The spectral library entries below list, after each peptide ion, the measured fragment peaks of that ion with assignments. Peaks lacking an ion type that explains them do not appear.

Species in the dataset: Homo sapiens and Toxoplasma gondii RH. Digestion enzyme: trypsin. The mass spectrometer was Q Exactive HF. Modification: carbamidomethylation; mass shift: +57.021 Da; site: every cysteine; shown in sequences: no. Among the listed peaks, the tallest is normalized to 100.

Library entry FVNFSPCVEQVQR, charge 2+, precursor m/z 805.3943
120.0813 2 imm. F
175.1196 2 y1
219.1501 3 a2
262.1187 2 int. NF
361.1876 4 b3
508.2546 3 b4
530.3049 3 y4
659.3532 6 y5
758.4166 2 y6
918.4442 9 y7
998.4774 6 y8-17
1015.5023 100 y8
1102.5344 44 y9
1249.5990 18 y10
1363.6510 21 y11
Confidence: very strong, 99%